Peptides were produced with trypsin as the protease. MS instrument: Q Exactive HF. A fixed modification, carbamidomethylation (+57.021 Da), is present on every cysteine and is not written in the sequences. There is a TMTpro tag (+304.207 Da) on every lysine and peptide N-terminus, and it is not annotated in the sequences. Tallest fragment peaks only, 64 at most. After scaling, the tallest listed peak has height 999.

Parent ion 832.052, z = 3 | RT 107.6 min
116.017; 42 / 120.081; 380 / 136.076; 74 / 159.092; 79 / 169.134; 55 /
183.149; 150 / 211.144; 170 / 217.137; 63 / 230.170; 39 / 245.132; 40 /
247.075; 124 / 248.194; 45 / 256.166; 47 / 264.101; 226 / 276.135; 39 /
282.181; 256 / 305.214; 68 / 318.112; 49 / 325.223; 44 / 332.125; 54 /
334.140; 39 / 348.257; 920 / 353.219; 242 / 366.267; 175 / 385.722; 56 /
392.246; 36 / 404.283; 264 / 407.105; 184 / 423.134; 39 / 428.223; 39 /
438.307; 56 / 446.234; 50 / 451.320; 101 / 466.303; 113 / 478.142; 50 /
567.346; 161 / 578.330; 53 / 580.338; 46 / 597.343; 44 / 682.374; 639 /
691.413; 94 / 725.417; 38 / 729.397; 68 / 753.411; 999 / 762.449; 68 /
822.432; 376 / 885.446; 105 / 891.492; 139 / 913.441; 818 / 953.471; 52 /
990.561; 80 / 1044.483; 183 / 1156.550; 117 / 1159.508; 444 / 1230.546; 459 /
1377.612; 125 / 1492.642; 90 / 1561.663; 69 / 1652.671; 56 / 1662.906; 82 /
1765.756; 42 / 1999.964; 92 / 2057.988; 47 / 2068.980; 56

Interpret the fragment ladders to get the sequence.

Precursor at m/z 832.052 and 3+, hence neutral mass 2493.134 Da.

b ions, from the N-terminus, starting at a proton (1.007):
b1 404.283: +403.276 = V with the terminal +304.21
b2 567.346: +163.063 = Y
b3 682.374: +115.028 = D
b4 753.411: +71.037 = A
b5 913.441: +160.030 = C(+57.02)
b6 1044.483: +131.042 = M
b7 1159.508: +115.025 = D
b8 1230.546: +71.038 = A
b9 1377.612: +147.066 = F
b10 1492.642: +115.030 = D
b11 1652.671: +160.029 = C(+57.02)
b12 1765.756: +113.085 = L/I
Gap from the last b ion to MH+ - H2O: 710.37 = an unread stretch

Result: VYDACMDAFDCL<gap 710.37>, incomplete where a mass is shown. Any L could be I.

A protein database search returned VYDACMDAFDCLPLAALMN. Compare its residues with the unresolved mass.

PLAALMN accounts for the 710.37 gap (calc. 710.379).
Whole peptide: calculated 2493.137 Da, measured 2493.134.

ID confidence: 99%
Identified fragments: 264.101 y_2, 729.397 y_7, 404.283 b_1, 567.346 b_2, 682.374 b_3, 753.411 b_4, 913.441 b_5, 1044.483 b_6, 1159.508 b_7, 1230.546 b_8, 1377.612 b_9, 1492.642 b_10, 1652.671 b_11, 1765.756 b_12, 247.075 y_2-NH3, 725.417 a_4, 885.446 a_5, 183.149 LP-CO internal, 211.144 LP internal, 217.137 LM-CO internal, 245.132 LM internal, 256.166 LAA internal, 282.181 PLA internal, 318.112 MDA internal, 334.140 DAF internal, 353.219 PLAA internal, 407.105 CMD internal, 423.134 FDC internal, 466.303 PLAAL internal, 478.142 DACM internal, 597.343 PLAALM internal, 120.081 imm. F, 136.076 imm. Y, 305.214 whole tag